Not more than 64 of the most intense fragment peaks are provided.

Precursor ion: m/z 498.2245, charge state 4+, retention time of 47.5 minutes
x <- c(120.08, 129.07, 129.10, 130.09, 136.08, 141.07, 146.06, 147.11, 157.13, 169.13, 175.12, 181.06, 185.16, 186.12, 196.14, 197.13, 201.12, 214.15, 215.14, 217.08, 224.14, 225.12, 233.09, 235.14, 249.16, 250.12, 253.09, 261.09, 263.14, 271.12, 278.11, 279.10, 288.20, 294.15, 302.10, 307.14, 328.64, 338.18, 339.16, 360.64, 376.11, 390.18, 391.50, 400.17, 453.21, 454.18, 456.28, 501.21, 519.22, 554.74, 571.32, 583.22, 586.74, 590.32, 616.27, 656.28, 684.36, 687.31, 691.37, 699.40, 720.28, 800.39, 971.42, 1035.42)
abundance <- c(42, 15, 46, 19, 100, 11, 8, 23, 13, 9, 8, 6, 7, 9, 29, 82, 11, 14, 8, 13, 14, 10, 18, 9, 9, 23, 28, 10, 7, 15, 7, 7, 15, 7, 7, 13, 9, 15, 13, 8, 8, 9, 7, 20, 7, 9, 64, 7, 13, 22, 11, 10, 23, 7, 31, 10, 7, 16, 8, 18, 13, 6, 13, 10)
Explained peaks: 147.11 -> y(1) +K, 307.14 -> y(2) +C[Carbamidomethyl], 454.18 -> y(3) +M[Oxidation], 583.22 -> y(4) +E, 720.28 -> y(5) +H, 360.64 -> y(5)^2+, 1035.42 -> y(8) +DTV, 586.74 -> y(9)^2+ +H, 391.50 -> y(9)^3+, 129.10 -> y(1)-18, 130.09 -> y(1)-17, 390.18 -> y(3)-64, 519.22 -> y(4)-64, 656.28 -> y(5)-64, 328.64 -> y(5)-64^2+, 971.42 -> y(8)-64, 554.74 -> y(9)-64^2+, 224.14 -> b(2)-18, 225.12 -> b(2)-17, 338.18 -> b(3)-18, 339.16 -> b(3)-17, 616.27 -> b(5)-18, 687.31 -> b(6)-18, 800.39 -> b(7)-18, 214.15 -> a(2), 453.21 -> int HDTV, 136.08 -> imm. Y
Best candidate: QLNYDAIHDTVHEM[Oxidation]C[Carbamidomethyl]K
Posterior probability: 0.90
Lower-ranked matches: -
Theoretical neutral mass: 1988.8720 Da | Precursor error: -1.6 ppm | Matched intensity: 45% | Backbone bonds with an ion: 7 of 15 | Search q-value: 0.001 | Stretches of unproven order: Q1-I7, D9-V11

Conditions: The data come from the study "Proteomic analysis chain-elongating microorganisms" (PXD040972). A chain-elongating enrichment culture dominated by Clostridium kluyveri was grown in batch bioreactors with ethanol as the only substrate (or with added acetate or butyrate) to test whether the catabolic stoichiometry shifts, for example to direct ethanol-to-hexanoate conversion. Whole-cell shotgun proteomics compared biomass from the inoculum with samples taken at the start of later metabolic phases of the ethanol-only batch, each injected in technical replicate. Recorded for this sample: organism: Clostridium kluyveri-dominated enrichment culture; material: cell pellet; medium: mineral medium. Cleaved with trypsin. Tandem mass spectra were obtained on Q Exactive by means of HCD fragmentation.